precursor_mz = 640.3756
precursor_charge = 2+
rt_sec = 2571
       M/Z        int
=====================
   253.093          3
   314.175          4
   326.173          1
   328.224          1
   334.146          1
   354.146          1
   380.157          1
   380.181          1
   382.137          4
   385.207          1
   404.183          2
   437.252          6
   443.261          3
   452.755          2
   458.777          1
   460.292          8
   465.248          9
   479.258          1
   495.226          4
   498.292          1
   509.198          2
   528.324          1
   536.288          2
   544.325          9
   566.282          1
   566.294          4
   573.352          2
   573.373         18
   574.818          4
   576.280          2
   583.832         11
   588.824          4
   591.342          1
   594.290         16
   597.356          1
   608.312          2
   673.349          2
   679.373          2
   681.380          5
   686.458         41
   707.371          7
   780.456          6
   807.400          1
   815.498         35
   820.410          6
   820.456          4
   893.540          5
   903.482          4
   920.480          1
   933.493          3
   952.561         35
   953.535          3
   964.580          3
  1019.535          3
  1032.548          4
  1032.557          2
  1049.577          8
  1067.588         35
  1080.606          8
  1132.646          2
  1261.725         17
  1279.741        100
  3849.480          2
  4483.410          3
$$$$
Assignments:
253.093	internal-DH
328.224	internal-IIT
382.137	internal-DHE
437.252	a4+
443.261	y4-NH3+
460.292	y4+
465.248	b4+
566.294	a5+
573.373	y5+
576.280	b5-H2O+
583.832	y10++
594.290	b5+
686.458	y6+
707.371	b6+
815.498	y7+
820.456	b7+
952.561	y8+
1049.577	y9-H2O+
1067.588	y9+
1279.741	precursor+
Shortlist:
1) LVDHEIITLAR: 99%
Modifications: none
Calculated mass: 1278.7296 Da
Precursor mass error: +5.5 ppm
Matched intensity: 72%
Bond coverage: 7 of 10
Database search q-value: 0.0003
Observed mass: 1278.737 Da
Order taken from the database: T8-R11
Further peaks fit a co-eluting peptide: VVDALVHHFIK, 2+, precursor 639.37. Ions: b3+ 314.175, b4+ 385.207, b5+ 498.292, y4+ 544.325, y6+ 780.456, y7+ 893.540, y8+ 964.580

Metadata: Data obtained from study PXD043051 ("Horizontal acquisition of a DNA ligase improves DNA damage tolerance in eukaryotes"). Sampled organism(s): Adineta vaga. Recorded for this sample: material: whole animal soluble protein extract. The peptides come from proteins digested with trypsin. Data acquired on timsTOF Pro.